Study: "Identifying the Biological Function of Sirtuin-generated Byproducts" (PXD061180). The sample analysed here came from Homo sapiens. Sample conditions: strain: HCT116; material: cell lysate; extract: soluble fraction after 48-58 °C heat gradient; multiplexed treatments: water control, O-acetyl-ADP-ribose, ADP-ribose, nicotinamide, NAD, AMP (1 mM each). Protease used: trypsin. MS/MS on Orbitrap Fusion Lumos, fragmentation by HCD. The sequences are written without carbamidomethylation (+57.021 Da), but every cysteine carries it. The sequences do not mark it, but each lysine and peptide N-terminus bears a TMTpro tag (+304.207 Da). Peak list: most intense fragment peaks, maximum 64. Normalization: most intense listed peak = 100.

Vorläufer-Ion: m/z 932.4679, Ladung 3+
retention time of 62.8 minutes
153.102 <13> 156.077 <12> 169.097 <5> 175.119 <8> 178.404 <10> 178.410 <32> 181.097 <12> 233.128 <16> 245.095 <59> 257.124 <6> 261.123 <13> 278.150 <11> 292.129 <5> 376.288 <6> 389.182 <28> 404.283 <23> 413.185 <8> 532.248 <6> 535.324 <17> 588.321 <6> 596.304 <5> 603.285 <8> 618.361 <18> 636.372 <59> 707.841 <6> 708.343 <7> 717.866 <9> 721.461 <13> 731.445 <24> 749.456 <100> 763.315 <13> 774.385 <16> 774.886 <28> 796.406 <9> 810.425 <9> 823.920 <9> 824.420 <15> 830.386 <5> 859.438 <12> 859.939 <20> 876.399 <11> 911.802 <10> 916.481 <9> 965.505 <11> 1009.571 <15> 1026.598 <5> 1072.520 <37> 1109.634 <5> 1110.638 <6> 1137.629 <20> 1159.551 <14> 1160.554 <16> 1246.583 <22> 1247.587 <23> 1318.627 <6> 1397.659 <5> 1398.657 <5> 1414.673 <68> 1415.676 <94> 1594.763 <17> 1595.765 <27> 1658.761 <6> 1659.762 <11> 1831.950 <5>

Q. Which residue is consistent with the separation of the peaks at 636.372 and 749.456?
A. The residue mass of leucine or isoleucine (L/I) is 113.084, which matches the gap of 113.084.

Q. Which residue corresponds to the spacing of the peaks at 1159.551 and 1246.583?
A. Gap 87.032: serine (S), residue mass 87.032.

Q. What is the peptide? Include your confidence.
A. VMTIPYQPM[Oxidation]PASSPVICAGGQDR [confident]

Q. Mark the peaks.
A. b4 at 749.456, y14 13C at 1415.676, y14 at 1414.673, b3 at 636.372, internal PM[Oxidation] at 245.095, y10 at 1072.520, internal PYQ at 389.182, y16-CH4SO 13C at 1595.765, b4-H2O at 731.445, y12 13C at 1247.587, b1 at 404.283, y12 at 1246.583, b7 at 1137.629, b3-H2O at 618.361, y16-CH4SO at 1594.763, b2 at 535.324, y11 13C at 1160.554, internal PY-CO at 233.128, b6 at 1009.571, y11 at 1159.551, a4 at 721.461, internal PY at 261.123, y7 at 763.315, y16 13C at 1659.762, y8 at 876.399, y6 at 603.285, y1 at 175.119, internal PM[Oxidation]PA at 413.185, y14²⁺ 13C at 708.343, y14²⁺ at 707.841, y5 at 532.248, y16 at 1658.761, a1 at 376.288, a7 13C at 1110.638, internal PA at 169.097, y14-NH3 13C at 1398.657, y14-NH3 at 1397.659, a7 at 1109.634, internal YQ at 292.129